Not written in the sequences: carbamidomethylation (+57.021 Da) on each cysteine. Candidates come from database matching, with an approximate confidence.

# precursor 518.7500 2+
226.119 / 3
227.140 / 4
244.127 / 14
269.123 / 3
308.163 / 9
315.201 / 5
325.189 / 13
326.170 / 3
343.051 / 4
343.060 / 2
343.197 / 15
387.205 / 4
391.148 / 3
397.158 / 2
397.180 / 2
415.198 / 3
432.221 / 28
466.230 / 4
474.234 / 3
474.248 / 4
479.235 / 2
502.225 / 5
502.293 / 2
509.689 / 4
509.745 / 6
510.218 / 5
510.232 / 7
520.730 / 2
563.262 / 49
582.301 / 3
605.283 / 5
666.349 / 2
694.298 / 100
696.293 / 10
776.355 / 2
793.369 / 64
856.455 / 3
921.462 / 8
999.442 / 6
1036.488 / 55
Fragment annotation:
432.22 → y4
563.26 → y5
694.30 → y6
793.37 → y7
921.46 → y8
244.13 → b2
343.20 → b3
474.23 → b4
605.28 → b5
415.20 → y4-NH3
776.36 → y7-NH3
226.12 → b2-H2O
325.19 → b3-H2O
326.17 → b3-NH3
315.20 → a3
509.75 → p-H2O++
510.23 → p-NH3++
1036.49 → p
391.15 → int(MMGA)
Top hit: DKVMMGAER (prob. 0.99)
Chemical formula: C41H73N13O14S2 | Mass error: +1.3 ppm | Bond coverage: 5 of 8 | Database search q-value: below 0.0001

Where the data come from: Species of origin: Caulobacter vibrioides NA1000. Experimental condition: strain: NA1000; material: whole cells. The digestion used trypsin. Note that the instrument was timsTOF Pro.